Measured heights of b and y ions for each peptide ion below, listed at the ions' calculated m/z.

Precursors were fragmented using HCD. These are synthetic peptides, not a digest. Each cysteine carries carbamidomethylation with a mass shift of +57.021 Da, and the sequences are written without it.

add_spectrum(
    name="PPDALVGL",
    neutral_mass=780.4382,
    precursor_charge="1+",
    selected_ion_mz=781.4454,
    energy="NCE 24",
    mz=[195.113, 288.192, 310.140, 381.177, 472.313, 494.261, 593.329, 650.351, 684.393],
    intensity=[9, 9, 77, 127, 13, 477, 999, 164, 96],
    ion=["b2", "y3", "b3", "b4", "y5", "b5", "b6", "b7", "y7"]
)

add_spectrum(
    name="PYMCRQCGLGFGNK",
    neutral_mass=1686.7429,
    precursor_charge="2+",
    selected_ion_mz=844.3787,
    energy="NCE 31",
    mz=[147.113, 261.123, 261.156, 318.177, 392.164, 465.246, 522.267, 527.207, 583.749, 612.260, 635.351, 648.800, 685.794, 692.373, 708.296, 714.305, 714.321, 771.326, 795.852, 836.354, 852.403, 980.462, 996.385, 1053.406, 1166.490, 1223.512, 1296.594, 1370.580, 1427.602, 1427.634, 1541.645, 1590.697],
    intensity=[292, 485, 414, 772, 74, 354, 779, 126, 102, 203, 124, 101, 134, 285, 243, 611, 611, 364, 488, 999, 118, 84, 165, 238, 751, 560, 231, 520, 577, 577, 185, 68],
    ion=["y1", "b2", "y2", "y3", "b3", "y4", "y5", "b8(2+)", "b9(2+)", "b10(2+)", "y6", "y11(2+)", "b11(2+)", "y7", "b5", "b12(2+)", "y12(2+)", "b13(2+)", "y13(2+)", "b6", "y8", "y9", "b7", "b8", "b9", "b10", "y11", "b11", "b12", "y12", "b13", "y13"]
)

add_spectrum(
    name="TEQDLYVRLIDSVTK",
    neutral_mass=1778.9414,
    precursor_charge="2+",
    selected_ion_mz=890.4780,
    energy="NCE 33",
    mz=[147.113, 231.098, 248.160, 347.229, 359.156, 434.261, 474.183, 503.254, 549.288, 559.796, 587.267, 616.338, 653.890, 662.372, 673.851, 711.404, 717.367, 750.330, 775.433, 817.425, 839.954, 849.399, 931.557, 1005.500, 1030.625, 1118.584, 1193.689, 1231.668, 1306.773, 1346.695, 1421.800, 1433.727, 1532.796, 1549.858, 1633.843],
    intensity=[356, 287, 999, 95, 105, 680, 237, 79, 199, 54, 81, 11, 244, 39, 63, 31, 39, 63, 303, 18, 50, 32, 126, 104, 124, 78, 203, 154, 94, 653, 102, 181, 211, 51, 47],
    ion=["y1", "b2", "y2", "y3", "b3", "y4", "b4", "b8(2+)", "y5", "b9(2+)", "b5", "b10(2+)", "y11(2+)", "y6", "b11(2+)", "y12(2+)", "b12(2+)", "b6", "y13(2+)", "b14(2+)", "y14(2+)", "b7", "y8", "b8", "y9", "b9", "y10", "b10", "y11", "b11", "y12", "b12", "b13", "y13", "b14"]
)